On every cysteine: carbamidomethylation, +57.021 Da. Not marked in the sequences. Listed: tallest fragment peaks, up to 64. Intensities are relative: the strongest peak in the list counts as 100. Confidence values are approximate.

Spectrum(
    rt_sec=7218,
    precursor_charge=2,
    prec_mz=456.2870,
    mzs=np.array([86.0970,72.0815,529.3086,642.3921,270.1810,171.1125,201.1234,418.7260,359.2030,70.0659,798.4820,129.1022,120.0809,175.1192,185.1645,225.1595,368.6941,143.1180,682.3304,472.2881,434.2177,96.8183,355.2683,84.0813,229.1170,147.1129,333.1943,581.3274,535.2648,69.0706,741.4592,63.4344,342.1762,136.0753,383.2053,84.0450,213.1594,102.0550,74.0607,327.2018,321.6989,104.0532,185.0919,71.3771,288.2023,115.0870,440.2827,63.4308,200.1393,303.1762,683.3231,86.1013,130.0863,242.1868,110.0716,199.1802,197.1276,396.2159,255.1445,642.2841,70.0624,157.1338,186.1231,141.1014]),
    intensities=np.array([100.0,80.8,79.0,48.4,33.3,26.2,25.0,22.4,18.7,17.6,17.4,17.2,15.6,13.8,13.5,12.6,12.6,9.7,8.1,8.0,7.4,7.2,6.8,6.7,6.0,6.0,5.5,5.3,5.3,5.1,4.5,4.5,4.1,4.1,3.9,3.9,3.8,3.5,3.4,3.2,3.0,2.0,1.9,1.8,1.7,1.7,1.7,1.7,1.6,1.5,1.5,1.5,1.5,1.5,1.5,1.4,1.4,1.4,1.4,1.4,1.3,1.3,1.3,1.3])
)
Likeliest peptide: IGVIGLPSR (99%)
Modified residues: none; Elemental formula: C41H74N12O11; Calculated monoisotopic mass: 910.5600 Da; Mass error: -0.6 ppm; Cleavages seen: 7 of 8; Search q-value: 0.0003; Precursor neutral mass: 910.559 Da; Order not shown by the fragments: P7-S8
Matched peaks: 70.07 = Imm-P, 72.08 = Imm-V, 86.10 = Imm-L/I, 143.12 = a2, 171.11 = b2, 175.12 = y1, 185.09 = internal-PS, 185.16 = internal-VI-CO, 213.16 = internal-VI, 242.19 = a3, 270.18 = b3, 321.70 = y6(2+), 327.20 = internal-GVIG, 342.18 = y3-NH3, 359.20 = y3, 440.28 = b5, 472.29 = y4, 529.31 = y5, 642.39 = y6, 741.46 = y7, 798.48 = y8

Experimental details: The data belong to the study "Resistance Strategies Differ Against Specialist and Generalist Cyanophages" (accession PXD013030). The proteins were cleaved with trypsin. The instrument was Q Exactive, and the fragmentation method was HCD.